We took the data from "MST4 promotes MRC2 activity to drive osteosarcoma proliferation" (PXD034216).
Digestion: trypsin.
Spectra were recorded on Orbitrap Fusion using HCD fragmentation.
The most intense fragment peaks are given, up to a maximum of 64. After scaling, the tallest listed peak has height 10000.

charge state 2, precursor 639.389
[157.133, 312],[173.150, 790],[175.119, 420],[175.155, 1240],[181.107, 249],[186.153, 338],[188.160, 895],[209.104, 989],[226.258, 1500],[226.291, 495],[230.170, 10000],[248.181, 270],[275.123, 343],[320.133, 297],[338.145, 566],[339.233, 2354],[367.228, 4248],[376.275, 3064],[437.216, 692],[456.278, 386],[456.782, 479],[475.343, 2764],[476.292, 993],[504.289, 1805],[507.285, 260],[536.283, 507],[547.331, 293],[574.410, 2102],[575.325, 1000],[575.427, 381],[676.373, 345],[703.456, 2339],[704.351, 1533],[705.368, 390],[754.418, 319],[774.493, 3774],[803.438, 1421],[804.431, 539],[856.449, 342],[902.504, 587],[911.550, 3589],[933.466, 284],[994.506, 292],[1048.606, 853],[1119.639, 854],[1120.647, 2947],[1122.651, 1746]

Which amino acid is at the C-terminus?
The residue is lysine (K).

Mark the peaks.
ion	m/z
y1	376.275
y2	475.343
y3	574.410
y4	703.456
y5	774.493
y6	911.550
y6(2+)	456.278
b1	367.228
b2	504.289
b3	575.325
b5	803.438
b6	902.504
a1	339.233
a2	476.292
a3	547.331
int. HA-CO	181.107
int. HA	209.104
int. HAE-H2O	320.133
int. HAE	338.145
int. HAEV	437.216
intact tag	230.170

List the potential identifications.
{"(+229.16)-HHAEVVK(+229.16)": "99%"}

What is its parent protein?
Large ribosomal subunit protein bL21m (MRPL21, Q7Z2W9), residues 75 to 81.